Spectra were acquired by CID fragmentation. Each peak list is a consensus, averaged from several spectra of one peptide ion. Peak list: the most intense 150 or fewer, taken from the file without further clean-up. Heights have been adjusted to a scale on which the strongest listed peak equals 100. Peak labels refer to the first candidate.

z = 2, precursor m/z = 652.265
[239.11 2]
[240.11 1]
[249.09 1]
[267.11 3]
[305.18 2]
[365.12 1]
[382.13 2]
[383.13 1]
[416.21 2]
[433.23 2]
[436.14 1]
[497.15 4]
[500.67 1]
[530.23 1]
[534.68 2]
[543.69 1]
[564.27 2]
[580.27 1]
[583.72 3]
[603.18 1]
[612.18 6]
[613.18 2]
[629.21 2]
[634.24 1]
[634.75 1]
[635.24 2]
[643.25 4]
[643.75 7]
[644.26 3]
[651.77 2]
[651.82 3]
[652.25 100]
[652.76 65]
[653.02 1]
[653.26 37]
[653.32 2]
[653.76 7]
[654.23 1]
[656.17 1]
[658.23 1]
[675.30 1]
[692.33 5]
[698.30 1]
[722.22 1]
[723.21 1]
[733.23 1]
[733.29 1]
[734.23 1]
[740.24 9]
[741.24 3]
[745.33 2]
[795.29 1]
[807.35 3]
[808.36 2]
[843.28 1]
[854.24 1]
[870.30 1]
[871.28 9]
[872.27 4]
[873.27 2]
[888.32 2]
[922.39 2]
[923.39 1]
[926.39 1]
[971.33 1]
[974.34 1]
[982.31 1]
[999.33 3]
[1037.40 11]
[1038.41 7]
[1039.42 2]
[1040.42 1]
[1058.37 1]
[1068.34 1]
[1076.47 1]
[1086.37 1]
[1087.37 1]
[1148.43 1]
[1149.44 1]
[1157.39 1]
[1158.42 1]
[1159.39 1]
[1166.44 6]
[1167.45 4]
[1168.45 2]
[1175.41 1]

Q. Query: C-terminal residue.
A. Residue: lysine (K).

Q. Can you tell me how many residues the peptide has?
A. Residue count: 11.

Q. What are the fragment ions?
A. 305.18 y3 +SAK, 433.23 y4 +Q, 564.27 y5 +M, 692.33 y6 +Q, 807.35 y7 +D, 922.39 y8 +D, 1037.40 y9 +D, 1166.44 y10 +E, 583.72 y10++, 267.11 b2 +HE, 382.13 b3 +D, 497.15 b4 +D, 612.18 b5 +D, 740.24 b6 +Q, 871.28 b7 +M, 436.14 b7++, 999.33 b8 +Q, 1086.37 b9 +S, 543.69 b9++, 1157.39 b10 +A, 416.21 y4-NH3, 675.30 y6-NH3, 1148.43 y10-H2O, 249.09 b2-H2O, 722.22 b6-H2O, 723.21 b6-NH3, 854.24 b7-NH3, 982.31 b8-NH3, 1068.34 b9-H2O, 534.68 b9-H2O++, 239.11 a2, 843.28 a7, 971.33 a8, 1058.37 a9, 643.25 precursor-H2O++, 643.75 precursor-NH3++, 652.25 precursor++, 613.18 b5 isotope, 644.26 precursor-NH3++ isotope, 652.76 precursor++ isotope, 653.26 precursor++ 2nd isotope, 653.76 precursor++ 3rd isotope, 741.24 b6 isotope, 808.36 y7 isotope, 872.27 b7 isotope, 873.27 b7 2nd isotope, 923.39 y8 isotope, 1038.41 y9 isotope, 1039.42 y9 2nd isotope, 1040.42 y9 3rd isotope, 1087.37 b9 isotope, 1149.44 y10-H2O isotope, 1167.45 y10 isotope, 1168.45 y10 2nd isotope

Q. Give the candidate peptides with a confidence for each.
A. HEDDDQMQSAK
Match confidence: near certain, 99%

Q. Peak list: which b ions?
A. b2, b3, b4, b5, b6, b7, b8, b9 and b10.

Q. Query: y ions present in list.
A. y3, y4, y5, y6, y7, y8, y9 and y10.

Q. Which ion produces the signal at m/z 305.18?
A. m/z 305.18: y3, the last 3 residues (SAK), charge 1+.